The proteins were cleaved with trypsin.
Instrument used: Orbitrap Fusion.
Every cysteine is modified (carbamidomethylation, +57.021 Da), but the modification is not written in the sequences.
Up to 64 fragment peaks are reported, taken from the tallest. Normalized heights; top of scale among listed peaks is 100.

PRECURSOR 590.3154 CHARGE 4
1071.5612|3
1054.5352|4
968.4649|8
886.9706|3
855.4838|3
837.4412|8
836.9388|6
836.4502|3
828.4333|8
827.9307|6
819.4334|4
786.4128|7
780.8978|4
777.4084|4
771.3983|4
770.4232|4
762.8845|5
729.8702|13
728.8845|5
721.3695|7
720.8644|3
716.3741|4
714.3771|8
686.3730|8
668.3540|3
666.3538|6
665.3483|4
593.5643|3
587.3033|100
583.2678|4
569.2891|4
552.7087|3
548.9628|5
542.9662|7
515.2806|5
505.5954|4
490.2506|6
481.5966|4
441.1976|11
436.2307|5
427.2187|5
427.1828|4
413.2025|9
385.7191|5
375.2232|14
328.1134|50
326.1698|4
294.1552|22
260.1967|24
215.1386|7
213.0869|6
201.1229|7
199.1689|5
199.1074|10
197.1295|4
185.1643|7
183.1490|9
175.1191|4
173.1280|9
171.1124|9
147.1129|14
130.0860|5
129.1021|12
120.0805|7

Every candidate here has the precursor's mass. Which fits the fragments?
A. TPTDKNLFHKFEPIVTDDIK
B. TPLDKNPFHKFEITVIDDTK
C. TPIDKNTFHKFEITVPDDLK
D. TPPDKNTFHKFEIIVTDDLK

C fits best.

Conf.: almost certain, 99%
Fragment ions: 120.0805 (imm. F), 129.1021 (y1-18), 130.0860 (y1-17), 147.1129 (y1), 171.1124 (a2), 173.1280 (internal TV-28), 197.1295 (internal VP), 199.1074 (b2), 201.1229 (internal TV), 213.0869 (internal PD), 215.1386 (internal IT), 260.1967 (y2), 294.1552 (y5^2), 326.1698 (internal PID), 328.1134 (internal PDD), 375.2232 (y3), 413.2025 (internal TVPD), 427.1828 (internal VPDD), 427.2187 (b4), 441.1976 (internal PDDL), 490.2506 (y4), 515.2806 (y9^2), 569.2891 (y5-18), 587.3033 (y5), 665.3483 (b11^2), 686.3730 (y6), 720.8644 (b12-18^2), 729.8702 (b12^2), 777.4084 (b13-18^2), 786.4128 (b13^2), 827.9307 (b14-18^2), 828.4333 (b14-18^2 isotope), 836.9388 (b14^2), 837.4412 (b14^2 isotope), 1054.5352 (b9), 1071.5612 (y18-18^2)